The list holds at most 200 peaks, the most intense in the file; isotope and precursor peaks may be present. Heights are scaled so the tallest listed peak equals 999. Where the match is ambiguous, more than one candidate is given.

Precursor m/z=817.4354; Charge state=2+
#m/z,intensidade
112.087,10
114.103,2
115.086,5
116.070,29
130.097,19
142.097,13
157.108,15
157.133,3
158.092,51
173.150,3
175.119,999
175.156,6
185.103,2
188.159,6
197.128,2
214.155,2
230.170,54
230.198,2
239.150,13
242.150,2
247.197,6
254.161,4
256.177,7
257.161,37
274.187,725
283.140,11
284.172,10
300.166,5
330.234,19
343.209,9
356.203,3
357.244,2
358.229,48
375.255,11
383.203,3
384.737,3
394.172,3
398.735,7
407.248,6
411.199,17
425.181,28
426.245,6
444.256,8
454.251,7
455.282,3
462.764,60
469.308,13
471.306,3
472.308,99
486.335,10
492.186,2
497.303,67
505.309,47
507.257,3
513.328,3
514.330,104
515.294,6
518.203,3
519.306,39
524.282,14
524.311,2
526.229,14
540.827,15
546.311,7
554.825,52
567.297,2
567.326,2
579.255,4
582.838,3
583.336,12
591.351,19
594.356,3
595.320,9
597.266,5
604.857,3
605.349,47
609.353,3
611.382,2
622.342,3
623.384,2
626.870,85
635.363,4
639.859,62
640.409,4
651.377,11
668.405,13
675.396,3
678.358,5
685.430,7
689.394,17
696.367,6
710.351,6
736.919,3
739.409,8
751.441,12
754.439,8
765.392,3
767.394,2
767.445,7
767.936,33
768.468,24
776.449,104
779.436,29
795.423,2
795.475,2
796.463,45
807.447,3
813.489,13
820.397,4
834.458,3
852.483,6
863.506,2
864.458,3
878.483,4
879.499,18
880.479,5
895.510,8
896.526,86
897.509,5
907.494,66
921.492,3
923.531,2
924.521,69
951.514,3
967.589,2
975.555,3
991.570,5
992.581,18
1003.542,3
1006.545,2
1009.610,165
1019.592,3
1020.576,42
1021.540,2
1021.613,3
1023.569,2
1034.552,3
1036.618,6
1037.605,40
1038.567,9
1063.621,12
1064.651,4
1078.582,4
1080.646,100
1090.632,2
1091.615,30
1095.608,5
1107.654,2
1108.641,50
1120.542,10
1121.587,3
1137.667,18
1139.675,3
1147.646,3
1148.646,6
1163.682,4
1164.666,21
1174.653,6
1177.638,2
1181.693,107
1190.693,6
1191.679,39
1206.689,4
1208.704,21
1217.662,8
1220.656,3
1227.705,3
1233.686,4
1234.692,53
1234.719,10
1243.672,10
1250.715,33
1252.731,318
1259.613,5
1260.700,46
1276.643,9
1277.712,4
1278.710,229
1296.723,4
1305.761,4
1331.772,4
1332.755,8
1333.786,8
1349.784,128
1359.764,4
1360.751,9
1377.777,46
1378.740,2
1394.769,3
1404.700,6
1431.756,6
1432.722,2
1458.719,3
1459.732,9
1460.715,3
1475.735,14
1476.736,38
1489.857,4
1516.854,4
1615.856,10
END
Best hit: (tmt)-QRPGQQIATC(triox)VR [probable, 90%]
Mods: a TMT 6/10/11-plex tag on the N-terminus and trioxidation on C10
Chemical formula: C63[13C]4H117N22[15N]O22S
Protein match: Cold shock domain-containing protein E1 (Csde1, Q91W50)
Protein positions: 497-508
Species: Mus musculus
Measured neutral mass: 1632.856 Da
Peak annotations: imm. R-NH3 = 112.087; y1-H2O = 157.108; y1-NH3 = 158.092; y1 = 175.119; QI-CO internal = 214.155; whole tag = 230.170; QI internal = 242.150; RP internal = 254.161; y2-H2O = 256.177; y2-NH3 = 257.161; y2 = 274.187; PGQ internal = 283.140; a1 = 330.234; b1 = 358.229; y7-NH3++ = 411.199; y3 = 425.181; b6-NH3++ = 454.251; b6++ = 462.764; a2 = 486.335; b2-NH3 = 497.303; b2 = 514.330; b7++ = 519.306; PGQQI internal = 524.282; y4 = 526.229; b8-NH3++ = 546.311; b8++ = 554.825; y5-H2O = 579.255; b3-NH3 = 594.356; PGQQIA internal = 595.320; y5 = 597.266; b9++ = 605.349; b3 = 611.382; a4 = 640.409; b4-NH3 = 651.377; b4 = 668.405; y6 = 710.351; a5 = 768.468; b5-NH3 = 779.436; b5 = 796.463; y7-H2O = 820.397; a6 = 896.526; b6-NH3 = 907.494; b6 = 924.521; a7 = 1009.610; b7-H2O = 1019.592; b7-NH3 = 1020.576; b7 = 1037.605; a8 = 1080.646; b8-H2O = 1090.632; b8-NH3 = 1091.615; b8 = 1108.641; y10 = 1120.542; b9-H2O = 1191.679; y11-NH3 = 1259.613; y11 = 1276.643

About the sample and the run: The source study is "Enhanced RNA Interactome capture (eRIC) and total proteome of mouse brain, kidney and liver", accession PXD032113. Sample organism: Mus musculus. Conditions of this sample: strain: C57BL/6J; genotype: wild type. Proteolysis was carried out with trypsin. Instrument = Orbitrap Fusion Lumos.